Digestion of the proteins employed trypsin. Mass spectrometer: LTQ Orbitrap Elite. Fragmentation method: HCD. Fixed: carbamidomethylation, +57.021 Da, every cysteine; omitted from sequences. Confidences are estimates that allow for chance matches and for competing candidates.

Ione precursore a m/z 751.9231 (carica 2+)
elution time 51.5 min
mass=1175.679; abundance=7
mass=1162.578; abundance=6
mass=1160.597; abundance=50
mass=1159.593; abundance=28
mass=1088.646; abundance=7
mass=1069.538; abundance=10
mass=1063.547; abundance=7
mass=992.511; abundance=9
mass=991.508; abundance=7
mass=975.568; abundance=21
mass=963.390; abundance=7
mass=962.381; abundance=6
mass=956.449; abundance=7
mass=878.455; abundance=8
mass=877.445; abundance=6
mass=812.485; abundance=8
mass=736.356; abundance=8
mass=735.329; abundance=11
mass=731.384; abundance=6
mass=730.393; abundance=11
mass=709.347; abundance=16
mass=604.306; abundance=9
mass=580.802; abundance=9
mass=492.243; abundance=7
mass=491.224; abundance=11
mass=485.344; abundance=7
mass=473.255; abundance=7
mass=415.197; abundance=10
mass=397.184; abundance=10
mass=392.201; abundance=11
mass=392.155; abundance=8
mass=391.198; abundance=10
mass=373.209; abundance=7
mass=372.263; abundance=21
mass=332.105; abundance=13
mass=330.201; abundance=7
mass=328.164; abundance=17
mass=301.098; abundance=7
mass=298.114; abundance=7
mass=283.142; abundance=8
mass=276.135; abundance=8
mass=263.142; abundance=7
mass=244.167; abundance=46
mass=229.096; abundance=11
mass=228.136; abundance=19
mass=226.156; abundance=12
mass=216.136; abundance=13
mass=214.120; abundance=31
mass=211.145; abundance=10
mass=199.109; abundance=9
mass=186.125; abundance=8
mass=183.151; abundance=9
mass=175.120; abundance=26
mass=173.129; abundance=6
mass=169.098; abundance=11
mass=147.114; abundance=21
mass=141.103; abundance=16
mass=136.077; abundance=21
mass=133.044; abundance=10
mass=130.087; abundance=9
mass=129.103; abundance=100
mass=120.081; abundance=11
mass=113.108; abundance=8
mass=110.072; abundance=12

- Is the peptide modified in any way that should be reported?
  No.

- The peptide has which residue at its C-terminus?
  Lysine, symbol K.

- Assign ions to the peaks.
  129.103 = y1-H2O; 130.087 = y1-NH3; 136.077 = immonium Y; 147.114 = y1; 186.125 = a2; 214.120 = b2; 226.156 = y2-H2O; 244.167 = y2; 328.164 = b3; 372.263 = y3; 391.198 = int(IYN); 397.184 = b4-H2O; 415.197 = b4; 485.344 = y4; 975.568 = y8; 1088.646 = y9; 1175.679 = y10

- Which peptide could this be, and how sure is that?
  VNNSIYNNVIKPK, 0.99